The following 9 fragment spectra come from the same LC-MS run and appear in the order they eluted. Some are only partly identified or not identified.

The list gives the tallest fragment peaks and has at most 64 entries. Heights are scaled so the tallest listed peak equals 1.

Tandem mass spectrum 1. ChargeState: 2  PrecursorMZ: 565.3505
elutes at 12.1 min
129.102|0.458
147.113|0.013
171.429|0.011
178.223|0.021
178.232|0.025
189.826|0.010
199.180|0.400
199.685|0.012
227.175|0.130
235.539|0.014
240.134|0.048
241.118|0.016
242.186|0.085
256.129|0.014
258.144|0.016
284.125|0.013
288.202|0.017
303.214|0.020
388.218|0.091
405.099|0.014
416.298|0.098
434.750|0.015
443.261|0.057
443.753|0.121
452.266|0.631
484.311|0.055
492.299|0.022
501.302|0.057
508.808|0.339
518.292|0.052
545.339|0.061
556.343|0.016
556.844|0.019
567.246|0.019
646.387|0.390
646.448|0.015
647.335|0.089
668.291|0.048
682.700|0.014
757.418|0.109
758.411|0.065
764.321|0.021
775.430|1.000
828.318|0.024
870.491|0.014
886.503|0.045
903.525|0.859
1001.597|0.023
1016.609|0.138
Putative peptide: ILKETELRK
Confidence: confident
Also possible: nothing close
Backbone bonds with an ion: 8 of 8; Protein match: Receptor tyrosine-protein kinase erbB-2 (ERBB2, P04626)
Peak labels: y1 +K at 147.113; y2 +R at 303.214; y3 +L at 416.298; y4 +E at 545.339; y5 +T at 646.387; y6 +E at 775.430; y6^2+ at 388.218; y7 +K at 903.525; y7^2+ at 452.266; y8 +L at 1016.609; y8^2+ at 508.808; b2 +IL at 227.175; b4 +KE at 484.311; b8^2+ at 492.299; y1-18 at 129.102; y6-18 at 757.418; y6-17 at 758.411; y7-17 at 886.503; y7-18^2+ at 443.261; y7-17^2+ at 443.753; a2 at 199.180; parent-18^2+ at 556.343; int KE-18 at 240.134; int LK at 242.186; int KE at 258.144; parent-18^2+ isotope at 556.844

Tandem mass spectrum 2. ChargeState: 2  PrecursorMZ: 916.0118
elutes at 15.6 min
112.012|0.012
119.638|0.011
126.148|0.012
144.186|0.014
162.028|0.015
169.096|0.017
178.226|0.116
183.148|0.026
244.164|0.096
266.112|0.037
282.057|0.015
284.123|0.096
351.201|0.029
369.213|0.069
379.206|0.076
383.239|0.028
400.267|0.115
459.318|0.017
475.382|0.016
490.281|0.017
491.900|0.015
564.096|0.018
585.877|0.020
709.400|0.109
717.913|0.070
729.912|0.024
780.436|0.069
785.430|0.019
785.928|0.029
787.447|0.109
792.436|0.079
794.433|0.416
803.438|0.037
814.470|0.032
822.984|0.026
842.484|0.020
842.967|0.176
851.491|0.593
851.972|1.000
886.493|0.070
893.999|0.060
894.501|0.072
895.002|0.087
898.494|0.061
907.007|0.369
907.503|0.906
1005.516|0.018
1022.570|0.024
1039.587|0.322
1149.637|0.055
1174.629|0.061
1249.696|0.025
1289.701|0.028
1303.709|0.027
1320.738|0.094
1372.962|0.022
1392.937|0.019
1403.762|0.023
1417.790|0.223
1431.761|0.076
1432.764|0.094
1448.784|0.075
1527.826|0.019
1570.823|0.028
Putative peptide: EGPLPAARPAGATLERPK
Confidence: confident
Also possible: nothing close
Backbone bonds with an ion: 9 of 17; Protein match: Receptor tyrosine-protein kinase erbB-2 (ERBB2, P04626)
Peak labels: y2 +PK at 244.164; y3 +R at 400.267; y7 at 814.470; y10 +PAG at 1039.587; y14^2+ at 717.913; y16^2+ +PL at 822.984; y17^2+ +G at 851.491; b3 +EGP at 284.123; b8 at 792.436; b15 at 1431.761; b16^2+ +R at 794.433; b17^2+ +P at 842.967; y3-17 at 383.239; y10-17 at 1022.570; y12-17 at 1249.696; y13-17 at 1320.738; y14-17 at 1417.790; y14-17^2+ at 709.400; y17-18^2+ at 842.484; b3-18 at 266.112; b16-17 at 1570.823; b16-18^2+ at 785.430; b16-17^2+ at 785.928; a15 at 1403.762; parent-18^2+ at 907.007; parent-17^2+ at 907.503; int PA at 169.096; b15 isotope at 1432.764

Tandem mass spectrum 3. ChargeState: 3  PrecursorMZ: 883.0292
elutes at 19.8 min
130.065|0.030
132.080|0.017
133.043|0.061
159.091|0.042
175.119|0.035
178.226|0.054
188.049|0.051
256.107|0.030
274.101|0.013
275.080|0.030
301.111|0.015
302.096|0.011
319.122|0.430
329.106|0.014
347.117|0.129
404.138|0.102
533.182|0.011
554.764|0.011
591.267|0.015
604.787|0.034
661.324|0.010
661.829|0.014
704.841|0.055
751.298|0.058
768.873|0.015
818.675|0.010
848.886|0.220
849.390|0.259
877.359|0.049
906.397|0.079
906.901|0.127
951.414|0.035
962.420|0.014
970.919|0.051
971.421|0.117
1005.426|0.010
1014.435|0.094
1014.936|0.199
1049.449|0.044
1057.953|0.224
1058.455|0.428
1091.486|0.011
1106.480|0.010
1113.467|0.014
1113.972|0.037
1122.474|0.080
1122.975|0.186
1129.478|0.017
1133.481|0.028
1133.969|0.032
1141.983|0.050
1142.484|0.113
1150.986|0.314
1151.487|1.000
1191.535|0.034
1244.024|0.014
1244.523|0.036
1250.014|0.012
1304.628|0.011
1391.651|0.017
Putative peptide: C(+57.02)WGESSEDC(+57.02)QSLTRTVC(+57.02)AGGC(+57.02)AR
Confidence: confident
Also possible: nothing close
Backbone bonds with an ion: 16 of 22; Protein match: Receptor tyrosine-protein kinase erbB-2 (ERBB2, P04626)
Peak labels: y1 +R at 175.119; y6 at 591.267; y7 +C(+57.02) at 751.298; y9 +TV at 951.414; y11^2+ +TR at 604.787; y12^2+ +L at 661.324; y13^2+ +S at 704.841; y14^2+ +Q at 768.873; y15^2+ +C(+57.02) at 848.886; y16^2+ +D at 906.397; y17^2+ +E at 970.919; y18^2+ +S at 1014.435; y19^2+ +S at 1057.953; y20^2+ +E at 1122.474; y21^2+ +G at 1150.986; y22^2+ +W at 1244.024; b2 +C(+57.02)W at 347.117; b3 +G at 404.138; b4 +E at 533.182; y11-17 at 1191.535; y12-17 at 1304.628; y13-17 at 1391.651; y18-18^2+ at 1005.426; y19-17^2+ at 1049.449; y20-18^2+ at 1113.467; y20-17^2+ at 1113.972; y21-18^2+ at 1141.983; b2-18 at 329.106; a1 at 133.043; a2 at 319.122; parent-17^3+ at 877.359; int GES at 274.101; int GGC(+57.02) at 275.080; imm. W at 159.091; y12^2+ isotope at 661.829; y15^2+ isotope at 849.390; y16^2+ isotope at 906.901; y17^2+ isotope at 971.421; y18^2+ isotope at 1014.936; y19^2+ isotope at 1058.455; y20^2+ isotope at 1122.975; y21-18^2+ isotope at 1142.484; y22^2+ isotope at 1244.523

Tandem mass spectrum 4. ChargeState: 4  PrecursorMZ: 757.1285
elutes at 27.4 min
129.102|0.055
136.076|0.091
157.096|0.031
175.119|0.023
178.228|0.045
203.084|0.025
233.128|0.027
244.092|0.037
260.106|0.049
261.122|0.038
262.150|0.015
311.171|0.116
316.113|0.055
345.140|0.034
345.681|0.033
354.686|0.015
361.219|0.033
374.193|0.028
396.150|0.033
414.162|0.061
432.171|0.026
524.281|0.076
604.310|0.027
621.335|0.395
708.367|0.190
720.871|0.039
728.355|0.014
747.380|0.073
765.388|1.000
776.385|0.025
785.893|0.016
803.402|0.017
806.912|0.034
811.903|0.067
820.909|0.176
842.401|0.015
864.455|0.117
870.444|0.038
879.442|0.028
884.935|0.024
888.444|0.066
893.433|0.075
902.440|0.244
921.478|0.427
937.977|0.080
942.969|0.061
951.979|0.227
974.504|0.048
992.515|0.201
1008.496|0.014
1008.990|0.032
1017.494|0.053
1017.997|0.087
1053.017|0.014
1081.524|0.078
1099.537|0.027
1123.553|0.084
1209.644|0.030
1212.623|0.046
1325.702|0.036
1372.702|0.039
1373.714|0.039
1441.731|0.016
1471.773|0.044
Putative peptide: ENTSPKANKEILDEAYVMAGVGSPYVSR
Confidence: confident
Also possible: nothing close
Backbone bonds with an ion: 22 of 27; Protein match: Receptor tyrosine-protein kinase erbB-2 (ERBB2, P04626)
Peak labels: y1 +R at 175.119; y2 +S at 262.150; y3 +V at 361.219; y4 +Y at 524.281; y5 +P at 621.335; y5^2+ at 311.171; y6 +S at 708.367; y6^2+ at 354.686; y7 +G at 765.388; y8 +V at 864.455; y9 +G at 921.478; y10 +A at 992.515; y11 +M at 1123.553; b2 +EN at 244.092; b3 +T at 345.140; b4 +S at 432.171; b7 +PKA at 728.355; b8 +N at 842.401; b10 +KE at 1099.537; b11 +I at 1212.623; b12 +L at 1325.702; b13^2+ +D at 720.871; b15^2+ +EA at 820.909; b16^2+ +Y at 902.440; b17^2+ +V at 951.979; b18^2+ +M at 1017.494; b19^2+ +A at 1053.017; b20^2+ +G at 1081.524; y5-17 at 604.310; y6-18^2+ at 345.681; y7-18 at 747.380; y7-18^2+ at 374.193; y10-18 at 974.504; b4-18 at 414.162; b14-18^2+ at 776.385; b15-18^2+ at 811.903; b16-18^2+ at 893.433; b17-18^2+ at 942.969; b18-18^2+ at 1008.496; b18-17^2+ at 1008.990; int GV-28 at 129.102; int GV at 157.096; int MA at 203.084; int PY-28 at 233.128; int MAG at 260.106; int PY at 261.122; int DEA at 316.113; imm. Y at 136.076; b18^2+ isotope at 1017.997

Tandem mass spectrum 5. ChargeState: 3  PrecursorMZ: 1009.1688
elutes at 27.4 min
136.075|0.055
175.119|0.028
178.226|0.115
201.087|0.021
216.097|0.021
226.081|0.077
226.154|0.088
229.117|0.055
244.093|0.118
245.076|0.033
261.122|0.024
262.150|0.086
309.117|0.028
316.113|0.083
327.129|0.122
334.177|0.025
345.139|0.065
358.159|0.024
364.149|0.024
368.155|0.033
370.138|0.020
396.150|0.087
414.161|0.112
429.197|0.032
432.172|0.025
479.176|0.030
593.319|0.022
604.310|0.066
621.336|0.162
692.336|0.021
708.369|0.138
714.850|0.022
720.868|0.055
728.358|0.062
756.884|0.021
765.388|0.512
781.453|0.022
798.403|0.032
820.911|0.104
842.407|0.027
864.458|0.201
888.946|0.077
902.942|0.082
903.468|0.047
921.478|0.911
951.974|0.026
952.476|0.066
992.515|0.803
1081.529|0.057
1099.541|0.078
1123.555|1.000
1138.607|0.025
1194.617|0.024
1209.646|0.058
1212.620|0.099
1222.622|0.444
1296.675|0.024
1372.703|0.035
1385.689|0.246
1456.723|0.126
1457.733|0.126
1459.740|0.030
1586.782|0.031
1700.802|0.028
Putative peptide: ENTSPKANKEILDEAYVMAGVGSPYVSR
Confidence: confident
Also possible: nothing close
Backbone bonds with an ion: 21 of 27; Protein match: Receptor tyrosine-protein kinase erbB-2 (ERBB2, P04626)
Peak labels: y1 +R at 175.119; y2 +S at 262.150; y5 +PYV at 621.336; y6 +S at 708.369; y7 +G at 765.388; y8 +V at 864.458; y9 +G at 921.478; y10 +A at 992.515; y11 +M at 1123.555; y12 +V at 1222.622; y13 +Y at 1385.689; y14 +A at 1456.723; y16 +DE at 1700.802; b2 +EN at 244.093; b3 +T at 345.139; b4 +S at 432.172; b7 +PKA at 728.358; b8 +N at 842.407; b10 +KE at 1099.541; b11 +I at 1212.620; b13^2+ +LD at 720.868; b15^2+ +EA at 820.911; b17^2+ +YV at 951.974; b20^2+ +MAG at 1081.529; y5-17 at 604.310; y9-18 at 903.468; b2-18 at 226.081; b3-18 at 327.129; b4-18 at 414.161; b9-18 at 952.476; b11-18 at 1194.617; a2 at 216.097; int EA at 201.087; int PK at 226.154; int LD at 229.117; int DE at 245.076; int PY at 261.122; int DEA at 316.113; int AYV at 334.177; int LDE at 358.159; int EAY at 364.149; int LDEA at 429.197; int DEAY at 479.176; imm. Y at 136.075; y14 isotope at 1457.733

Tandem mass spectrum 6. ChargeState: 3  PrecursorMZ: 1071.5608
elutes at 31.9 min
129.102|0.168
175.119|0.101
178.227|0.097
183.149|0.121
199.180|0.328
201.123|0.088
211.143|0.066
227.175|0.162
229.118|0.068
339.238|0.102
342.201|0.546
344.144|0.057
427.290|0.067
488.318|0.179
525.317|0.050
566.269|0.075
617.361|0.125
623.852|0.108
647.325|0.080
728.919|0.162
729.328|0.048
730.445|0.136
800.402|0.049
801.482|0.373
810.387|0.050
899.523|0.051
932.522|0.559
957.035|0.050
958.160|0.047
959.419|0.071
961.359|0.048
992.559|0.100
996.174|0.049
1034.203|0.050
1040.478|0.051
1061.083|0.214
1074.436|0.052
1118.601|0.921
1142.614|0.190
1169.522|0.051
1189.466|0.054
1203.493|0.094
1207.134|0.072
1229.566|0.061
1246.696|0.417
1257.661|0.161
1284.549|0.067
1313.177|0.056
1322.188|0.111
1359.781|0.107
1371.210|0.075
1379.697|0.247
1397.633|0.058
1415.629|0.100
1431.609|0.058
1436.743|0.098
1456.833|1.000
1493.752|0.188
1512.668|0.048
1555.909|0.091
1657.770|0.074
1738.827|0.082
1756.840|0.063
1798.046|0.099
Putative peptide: LLDIDETEYHADGGKVPIKWMALESILR
Confidence: confident
Also possible: nothing close
Backbone bonds with an ion: 22 of 27; Protein match: Receptor tyrosine-protein kinase erbB-2 (ERBB2, P04626)
Peak labels: y1 +R at 175.119; y4 +SIL at 488.318; y5 +E at 617.361; y6 +L at 730.445; y7 +A at 801.482; y8 +M at 932.522; y9 +W at 1118.601; y10 +K at 1246.696; y10^2+ at 623.852; y11 +I at 1359.781; y12 +P at 1456.833; y12^2+ at 728.919; y13 +V at 1555.909; y16 +GGK at 1798.046; y16^2+ at 899.523; y17^2+ +D at 957.035; y18^2+ +A at 992.559; y19^2+ +H at 1061.083; y20^2+ +Y at 1142.614; y21^2+ +E at 1207.134; y22^2+ +T at 1257.661; y23^2+ +E at 1322.188; y24^2+ +D at 1379.697; y26^2+ +DI at 1493.752; y26^3+ at 996.174; b2 +LL at 227.175; b3 +D at 342.201; b7 at 800.402; b10 +EYH at 1229.566; b12 +AD at 1415.629; b15 +GGK at 1657.770; b16 +V at 1756.840; y23-18^2+ at 1313.177; b12-18 at 1397.633; b16-18 at 1738.827; a2 at 199.180; int PI-28 at 183.149; int SI at 201.123; int PI at 211.143; int LD at 229.118; int PIK at 339.238; int DID at 344.144; int PIKW at 525.317

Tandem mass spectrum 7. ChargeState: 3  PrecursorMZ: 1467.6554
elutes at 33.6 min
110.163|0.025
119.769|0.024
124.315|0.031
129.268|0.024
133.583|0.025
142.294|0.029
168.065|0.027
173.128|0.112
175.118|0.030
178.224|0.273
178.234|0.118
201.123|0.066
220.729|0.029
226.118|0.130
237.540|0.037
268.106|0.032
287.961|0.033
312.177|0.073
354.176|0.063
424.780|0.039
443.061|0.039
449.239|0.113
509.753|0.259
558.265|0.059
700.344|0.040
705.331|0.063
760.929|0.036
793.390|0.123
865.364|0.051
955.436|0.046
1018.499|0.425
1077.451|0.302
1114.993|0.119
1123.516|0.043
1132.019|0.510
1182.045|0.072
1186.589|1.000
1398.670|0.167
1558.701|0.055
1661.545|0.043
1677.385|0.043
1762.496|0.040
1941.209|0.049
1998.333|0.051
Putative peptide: SLLEDDDM(+15.99)GDLVDAEEYLVPQQGFFC(+57.02)PDPAPGAGGMVHHR
Confidence: probable
Also possible: nothing close
Backbone bonds with an ion: 11 of 39; Protein match: Receptor tyrosine-protein kinase erbB-2 (ERBB2, P04626)
Peak labels: y1 +R at 175.118; y2 +H at 312.177; y3 +H at 449.239; y7 at 793.390; y10 +PGA at 1018.499; y10^2+ at 509.753; y12 +PA at 1186.589; y14 +PD at 1398.670; y15 +C(+57.02) at 1558.701; y18^2+ +GFF at 955.436; y21^2+ +PQQ at 1132.019; b2 +SL at 201.123; a2 at 173.128; int PQ at 226.118; int PQQ at 354.176; int PQQGF at 558.265; int PQQGFF at 705.331

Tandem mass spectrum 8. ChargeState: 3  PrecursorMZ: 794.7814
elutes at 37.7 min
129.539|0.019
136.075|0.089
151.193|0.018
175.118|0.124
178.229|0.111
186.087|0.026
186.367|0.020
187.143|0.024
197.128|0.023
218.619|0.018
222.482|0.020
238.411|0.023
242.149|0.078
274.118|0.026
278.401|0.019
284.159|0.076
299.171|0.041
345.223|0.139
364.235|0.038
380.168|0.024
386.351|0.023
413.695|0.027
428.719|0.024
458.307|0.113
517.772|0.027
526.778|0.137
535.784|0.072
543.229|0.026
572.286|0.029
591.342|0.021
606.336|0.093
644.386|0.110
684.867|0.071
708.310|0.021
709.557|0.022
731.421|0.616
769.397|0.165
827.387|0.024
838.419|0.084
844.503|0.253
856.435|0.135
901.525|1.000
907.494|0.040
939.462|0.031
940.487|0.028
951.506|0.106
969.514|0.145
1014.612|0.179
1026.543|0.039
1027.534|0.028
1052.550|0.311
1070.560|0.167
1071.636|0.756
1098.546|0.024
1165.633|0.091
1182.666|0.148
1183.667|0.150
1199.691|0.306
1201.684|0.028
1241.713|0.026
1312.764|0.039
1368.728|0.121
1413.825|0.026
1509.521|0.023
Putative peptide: ILHNGAYSLTLQGLGISWLGLR
Confidence: confident
Also possible: nothing close
Backbone bonds with an ion: 16 of 21; Protein match: Receptor tyrosine-protein kinase erbB-2 (ERBB2, P04626)
Peak labels: y1 +R at 175.118; y3 +GL at 345.223; y4 +L at 458.307; y5 +W at 644.386; y6 +S at 731.421; y7 +I at 844.503; y8 +G at 901.525; y9 +L at 1014.612; y10 +G at 1071.636; y11 +Q at 1199.691; y12 +L at 1312.764; y13 +T at 1413.825; b3 +ILH at 364.235; b6 +NGA at 606.336; b7 +Y at 769.397; b8 +S at 856.435; b8^2+ at 428.719; b9 +L at 969.514; b10 +T at 1070.560; b10^2+ at 535.784; b13 +LQG at 1368.728; b13^2+ at 684.867; y11-17 at 1182.666; y11-18^2+ at 591.342; b8-18 at 838.419; b9-18 at 951.506; b10-18 at 1052.550; b10-18^2+ at 526.778; b11-18 at 1165.633; int QG at 186.087; int LQ at 242.149; int SW at 274.118; int LQG at 299.171; int HNGA at 380.168; imm. Y at 136.075; y11-17 isotope at 1183.667

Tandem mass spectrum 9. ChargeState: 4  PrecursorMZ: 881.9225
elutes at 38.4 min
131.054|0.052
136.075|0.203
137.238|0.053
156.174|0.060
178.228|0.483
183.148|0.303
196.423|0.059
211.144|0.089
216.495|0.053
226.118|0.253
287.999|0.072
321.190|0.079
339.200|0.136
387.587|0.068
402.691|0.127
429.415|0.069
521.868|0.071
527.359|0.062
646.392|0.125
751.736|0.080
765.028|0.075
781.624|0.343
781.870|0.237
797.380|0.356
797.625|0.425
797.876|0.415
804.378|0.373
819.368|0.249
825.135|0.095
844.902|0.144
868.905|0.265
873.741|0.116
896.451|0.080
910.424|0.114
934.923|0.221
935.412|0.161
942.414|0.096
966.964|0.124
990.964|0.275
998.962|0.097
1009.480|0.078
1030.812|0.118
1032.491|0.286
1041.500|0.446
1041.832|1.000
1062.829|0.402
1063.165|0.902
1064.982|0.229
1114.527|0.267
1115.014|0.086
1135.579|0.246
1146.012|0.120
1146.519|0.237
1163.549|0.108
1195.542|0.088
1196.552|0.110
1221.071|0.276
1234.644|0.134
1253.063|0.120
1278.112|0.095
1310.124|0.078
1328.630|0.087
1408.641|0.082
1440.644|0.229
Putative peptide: LPQPPIC(+57.02)TIDVYMIM(+15.99)VKC(+57.02)WMIDSEC(+57.02)RPR
Confidence: likely
Also possible: LPQPPIC(+57.02)TIDVYM(+15.99)IMVKC(+57.02)WMIDSEC(+57.02)RPR (unlikely)
Protein match: Receptor tyrosine-protein kinase erbB-2 (ERBB2, P04626)
Peak labels (best match): y6 at 804.378; y6^2+ at 402.691; y8 +ID at 1032.491; y12^2+ at 819.368; y13^2+ +V at 868.905; y14^2+ +M(+15.99) at 942.414; y15^2+ +I at 998.962; y17^2+ +YM at 1146.012; y18^2+ +V at 1195.542; y19^2+ +D at 1253.063; y25^3+ at 1062.829; b2 +LP at 211.144; b3 +Q at 339.200; b6 +PPI at 646.392; b10 at 1135.579; b11 +V at 1234.644; y14-64^2+ at 910.424; y15-64^2+ at 966.964; y18-64^2+ at 1163.549; y19-64^2+ at 1221.071; b3-18 at 321.190; a2 at 183.148; imm. Y at 136.075; y25^3+ isotope at 1063.165; y17^2+ isotope at 1146.519

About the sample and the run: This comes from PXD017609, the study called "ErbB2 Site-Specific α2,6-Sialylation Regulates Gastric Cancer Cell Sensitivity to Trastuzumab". This one is from Homo sapiens. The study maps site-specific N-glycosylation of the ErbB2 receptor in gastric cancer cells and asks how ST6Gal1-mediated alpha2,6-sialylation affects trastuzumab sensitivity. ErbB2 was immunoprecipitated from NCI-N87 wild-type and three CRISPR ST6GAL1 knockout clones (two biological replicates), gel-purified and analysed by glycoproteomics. The sample: material: ErbB2 immunoprecipitate, gel band. Enzyme used for proteolysis: trypsin. Spectra were recorded on Orbitrap Fusion using HCD fragmentation.